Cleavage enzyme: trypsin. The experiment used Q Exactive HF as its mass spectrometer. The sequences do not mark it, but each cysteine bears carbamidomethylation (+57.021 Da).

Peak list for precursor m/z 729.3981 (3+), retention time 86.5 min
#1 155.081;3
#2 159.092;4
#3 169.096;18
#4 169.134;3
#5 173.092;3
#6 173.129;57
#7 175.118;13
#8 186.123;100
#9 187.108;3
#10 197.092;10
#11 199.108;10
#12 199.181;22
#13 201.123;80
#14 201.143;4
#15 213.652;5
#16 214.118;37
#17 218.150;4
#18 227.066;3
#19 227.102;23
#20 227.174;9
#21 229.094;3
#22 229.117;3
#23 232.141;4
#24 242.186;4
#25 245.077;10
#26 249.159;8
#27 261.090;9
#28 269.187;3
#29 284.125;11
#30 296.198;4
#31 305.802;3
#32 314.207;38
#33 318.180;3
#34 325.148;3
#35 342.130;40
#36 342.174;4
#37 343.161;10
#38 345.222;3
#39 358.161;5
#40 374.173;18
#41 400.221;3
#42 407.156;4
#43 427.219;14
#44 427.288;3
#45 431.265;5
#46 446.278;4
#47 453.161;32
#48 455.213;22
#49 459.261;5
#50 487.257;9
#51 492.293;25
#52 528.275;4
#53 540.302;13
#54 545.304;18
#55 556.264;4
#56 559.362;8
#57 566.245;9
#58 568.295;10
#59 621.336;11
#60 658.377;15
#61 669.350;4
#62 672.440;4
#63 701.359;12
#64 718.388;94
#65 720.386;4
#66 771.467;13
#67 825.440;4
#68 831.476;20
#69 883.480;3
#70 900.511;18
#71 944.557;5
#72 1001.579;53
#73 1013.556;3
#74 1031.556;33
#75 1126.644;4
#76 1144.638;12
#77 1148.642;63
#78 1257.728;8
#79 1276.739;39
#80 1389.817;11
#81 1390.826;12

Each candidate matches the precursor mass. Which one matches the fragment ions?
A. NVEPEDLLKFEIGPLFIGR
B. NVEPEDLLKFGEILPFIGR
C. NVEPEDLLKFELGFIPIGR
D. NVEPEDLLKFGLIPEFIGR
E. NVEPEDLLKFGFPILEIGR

The answer is D.

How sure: firm
Fragment ions: y1 (175.118), a2 (186.123), b2-NH3 (197.092), internal-EP-CO (199.108), internal-LL-CO (199.181), b2 (214.118), internal-ED-H2O (227.066), internal-EP (227.102), internal-LL (227.174), internal-VE (229.117), y2 (232.141), internal-LK (242.186), internal-ED (245.077), internal-FGL (318.180), b3-H2O (325.148), internal-PED (342.130), b3 (343.161), y3 (345.222), internal-EDL (358.161), internal-PEF (374.173), internal-FGLI (431.265), internal-LKFG (446.278), internal-VEPE (455.213), internal-IPEF (487.257), y4 (492.293), internal-PEDLL (568.295), y5 (621.336), y6-NH3 (701.359), y6 (718.388), y7 (831.476), y8 (944.557), y9 (1001.579), y10 (1148.642), y11 (1276.739), y12 (1389.817), y12 iso1 (1390.826)
Another precursor seems to contribute: TVLIMELINNVAK, charge 2, m/z 729.42; its peaks: b2 (201.123), y2 (218.150), b3 (314.207), y5 (545.304), y7 (771.467), y8 (900.511), y9 (1031.556), y10 (1144.638), y11 (1257.728)